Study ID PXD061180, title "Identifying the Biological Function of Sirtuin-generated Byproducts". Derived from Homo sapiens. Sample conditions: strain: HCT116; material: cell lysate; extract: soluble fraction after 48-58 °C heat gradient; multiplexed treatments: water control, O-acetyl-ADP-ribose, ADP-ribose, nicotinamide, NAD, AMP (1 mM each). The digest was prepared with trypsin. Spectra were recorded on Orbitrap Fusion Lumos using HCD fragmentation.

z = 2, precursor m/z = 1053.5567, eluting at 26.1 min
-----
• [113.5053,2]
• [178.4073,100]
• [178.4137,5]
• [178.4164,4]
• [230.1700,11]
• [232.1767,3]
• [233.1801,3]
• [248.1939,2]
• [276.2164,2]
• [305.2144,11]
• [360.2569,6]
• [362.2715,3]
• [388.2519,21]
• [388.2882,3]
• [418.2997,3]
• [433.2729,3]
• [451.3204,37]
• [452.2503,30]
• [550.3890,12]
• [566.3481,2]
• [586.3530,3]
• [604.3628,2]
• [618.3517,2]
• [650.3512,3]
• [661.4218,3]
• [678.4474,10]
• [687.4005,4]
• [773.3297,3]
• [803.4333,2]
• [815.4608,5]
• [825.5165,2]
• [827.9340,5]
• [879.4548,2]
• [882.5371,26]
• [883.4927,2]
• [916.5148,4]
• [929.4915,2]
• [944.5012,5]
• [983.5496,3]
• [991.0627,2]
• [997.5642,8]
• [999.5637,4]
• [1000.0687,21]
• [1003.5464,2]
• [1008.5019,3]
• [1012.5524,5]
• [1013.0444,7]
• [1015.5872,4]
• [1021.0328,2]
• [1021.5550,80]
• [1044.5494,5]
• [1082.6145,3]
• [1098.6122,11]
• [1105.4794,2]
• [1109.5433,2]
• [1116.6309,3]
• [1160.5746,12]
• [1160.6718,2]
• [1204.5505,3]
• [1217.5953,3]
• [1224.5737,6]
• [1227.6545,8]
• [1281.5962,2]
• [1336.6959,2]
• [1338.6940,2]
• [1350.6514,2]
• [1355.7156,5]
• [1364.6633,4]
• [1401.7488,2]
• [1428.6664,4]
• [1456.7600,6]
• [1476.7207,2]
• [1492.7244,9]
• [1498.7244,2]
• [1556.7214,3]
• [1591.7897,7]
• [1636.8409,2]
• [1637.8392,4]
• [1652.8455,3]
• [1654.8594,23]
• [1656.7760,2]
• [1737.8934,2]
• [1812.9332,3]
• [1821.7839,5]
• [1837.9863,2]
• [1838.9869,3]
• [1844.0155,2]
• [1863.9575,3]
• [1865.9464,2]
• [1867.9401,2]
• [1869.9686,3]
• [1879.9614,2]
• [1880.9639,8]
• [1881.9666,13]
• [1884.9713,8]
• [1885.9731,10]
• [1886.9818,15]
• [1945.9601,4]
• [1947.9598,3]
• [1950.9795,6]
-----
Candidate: (+304.21)-M(+15.99)PTTQETDGFQVK(+304.21), very strong
Error: +1.4 ppm
Explained intensity: 50%
Bond coverage: 11 of 12
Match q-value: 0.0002
Organism: Homo sapiens
Order taken from the database: P2-T3
Explained peaks: 1021.5550: parent-CH4SO++, 451.3204: y1+, 452.2503: b1+, 882.5371: y5+, 1654.8594: y12+, 550.3890: y2+, 1160.5746: b8-CH4SO+, 1098.6122: y7+, 305.2144: tag ion, 678.4474: y3+, 1492.7244: b11-CH4SO+, 997.5642: y6+, 1227.6545: y8+, 1591.7897: b12-CH4SO+, 1224.5737: b8+, 1456.7600: y10+, 1044.5494: parent-H2O++, 944.5012: b6-CH4SO+, 815.4608: b5-CH4SO+, 1355.7156: y9+, 827.9340: y12++, 687.4005: b4-CH4SO+, 1364.6633: b10-CH4SO+, 1637.8392: y12-NH3+, 1428.6664: b10+, 650.3512: b3+, 586.3530: b3-CH4SO+, 1008.5019: b6+, 661.4218: y3-NH3+, 1217.5953: b9-CH4SO+, 1556.7214: b11+, 825.5165: y4+, 1281.5962: b9+, 879.4548: b5+, 1636.8409: y12-H2O+, 1109.5433: b7+, 1338.6940: y9-NH3+